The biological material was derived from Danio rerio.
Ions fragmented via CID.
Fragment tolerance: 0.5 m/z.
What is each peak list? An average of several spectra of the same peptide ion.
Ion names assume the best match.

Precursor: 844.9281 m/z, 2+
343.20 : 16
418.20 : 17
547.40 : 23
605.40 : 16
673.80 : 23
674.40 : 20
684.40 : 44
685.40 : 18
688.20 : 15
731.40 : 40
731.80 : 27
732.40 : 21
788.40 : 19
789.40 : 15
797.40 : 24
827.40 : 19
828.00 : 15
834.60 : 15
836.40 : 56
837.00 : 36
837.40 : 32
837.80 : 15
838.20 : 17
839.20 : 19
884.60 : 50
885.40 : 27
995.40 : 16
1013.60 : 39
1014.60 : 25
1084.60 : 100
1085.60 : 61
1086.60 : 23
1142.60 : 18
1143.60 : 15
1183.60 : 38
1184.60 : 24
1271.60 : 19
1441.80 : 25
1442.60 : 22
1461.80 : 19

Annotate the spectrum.
b3 at 343.20; y4 at 418.20; y5 at 547.40; b5 at 605.40; y12++ at 673.80; y6 at 684.40; y6 isotope at 685.40; y13++ at 731.40; b7-NH3 or y14++ at 788.40; y7 at 797.40; y8 at 884.60; y8 isotope at 885.40; y9 at 1013.60; y9 isotope at 1014.60; y10 at 1084.60; y10 isotope at 1085.60; b10 at 1142.60; b10 isotope at 1143.60; y11 at 1183.60; y11 isotope at 1184.60; b11 at 1271.60; b13 at 1441.80; y13 at 1461.80

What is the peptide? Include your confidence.
NIDYVAESIHEAVTK, 0.99

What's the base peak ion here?
At m/z 1084.60 the ion is y10, which denotes the last 10 residues (AESIHEAVTK), charge 1+.